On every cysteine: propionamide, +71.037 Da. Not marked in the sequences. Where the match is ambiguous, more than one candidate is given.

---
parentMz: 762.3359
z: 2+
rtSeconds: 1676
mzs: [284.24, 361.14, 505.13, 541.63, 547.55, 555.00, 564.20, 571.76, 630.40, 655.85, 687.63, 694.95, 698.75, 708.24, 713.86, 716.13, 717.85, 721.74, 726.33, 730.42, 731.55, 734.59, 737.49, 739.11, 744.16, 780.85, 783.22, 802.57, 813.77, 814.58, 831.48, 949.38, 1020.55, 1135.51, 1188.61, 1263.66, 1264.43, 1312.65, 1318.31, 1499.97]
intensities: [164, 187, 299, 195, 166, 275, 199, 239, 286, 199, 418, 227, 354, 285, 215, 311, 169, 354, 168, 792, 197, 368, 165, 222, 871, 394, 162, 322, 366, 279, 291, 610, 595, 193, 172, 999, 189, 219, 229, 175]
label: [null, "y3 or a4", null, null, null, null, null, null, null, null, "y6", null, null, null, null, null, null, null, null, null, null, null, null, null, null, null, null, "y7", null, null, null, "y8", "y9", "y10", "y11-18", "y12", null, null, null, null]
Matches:
  LM(+15.99)GADAM(+15.99)DNPDTLK: near certain, 99%
Modified residues: oxidation on M2 and oxidation on M7; Monoisotopic mass: 1522.6643 Da; Error: -4.7 ppm; Explained intensity: 28%; Bond coverage: 6 of 13; Protein: ABC transporter substrate-binding protein (Defa_13500, A0ABQ0E841); Species: Desulfovibrio falkowii; Order not shown by the fragments: L1-M2, G3-A4, N9-K14

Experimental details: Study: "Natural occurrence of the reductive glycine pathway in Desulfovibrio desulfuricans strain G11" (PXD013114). The sample was prepared from Desulfovibrio falkowii. Cell pellets sonicated; 10 µg protein on C18 Empore stage-tip, DTT reduction, alkylation, on-tip trypsin digestion; nanoLC (Magic C18AQ) with LTQ-Orbitrap XL, label-free. Conditions of this sample: strain: G11 (DSM 7057); material: cells; medium: heterotrophic (acetate/H2/CO2/sulphate); time: late exponential phase. Proteins were proteolysed with trypsin. These are CID spectra. MS2 resolution: low (0.5 m/z tolerance).